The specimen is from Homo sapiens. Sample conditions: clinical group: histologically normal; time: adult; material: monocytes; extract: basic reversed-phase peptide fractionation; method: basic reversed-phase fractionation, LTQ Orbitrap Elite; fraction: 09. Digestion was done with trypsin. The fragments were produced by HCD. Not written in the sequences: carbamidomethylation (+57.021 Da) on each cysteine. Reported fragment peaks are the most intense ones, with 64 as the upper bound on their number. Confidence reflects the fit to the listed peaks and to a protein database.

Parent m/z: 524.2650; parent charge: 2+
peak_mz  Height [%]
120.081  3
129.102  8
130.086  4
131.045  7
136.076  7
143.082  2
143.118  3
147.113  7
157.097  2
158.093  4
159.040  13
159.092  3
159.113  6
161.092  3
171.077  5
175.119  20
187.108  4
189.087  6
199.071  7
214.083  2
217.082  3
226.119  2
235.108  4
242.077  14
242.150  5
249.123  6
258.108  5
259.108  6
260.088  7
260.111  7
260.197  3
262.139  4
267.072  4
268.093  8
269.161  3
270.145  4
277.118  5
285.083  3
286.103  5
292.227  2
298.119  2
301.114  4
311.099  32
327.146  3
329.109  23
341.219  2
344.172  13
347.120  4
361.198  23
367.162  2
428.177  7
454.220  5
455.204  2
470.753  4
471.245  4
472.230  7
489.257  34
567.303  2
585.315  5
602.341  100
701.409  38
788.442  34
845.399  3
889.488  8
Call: [Carbamyl]-DTSVLQWR
Est. probability: 0.99
Modifications: carbamylation on the N-terminus
Error: +0.9 ppm
Intensity explained: 69%
Backbone bonds with an ion: 7 of 7
Species: Homo sapiens
Observed mass: 1046.515 Da
Labelled peaks: 131.045 = a1, 158.093 = y1-NH3, 159.040 = b1, 159.092 = imm(W), 159.113 = SV-CO internal, 161.092 = TS-CO internal, 171.077 = TS-H2O internal, 175.119 = y1, 187.108 = SV internal, 189.087 = TS internal, 242.077 = b2-H2O, 242.150 = LQ internal, 260.088 = b2, 329.109 = b3-H2O, 341.219 = VLQ internal, 344.172 = y2-NH3, 347.120 = b3, 361.198 = y2, 428.177 = b4-H2O, 471.245 = y3-H2O, 472.230 = y3-NH3, 489.257 = y3, 585.315 = y4-NH3, 602.341 = y4, 701.409 = y5, 788.442 = y6, 889.488 = y7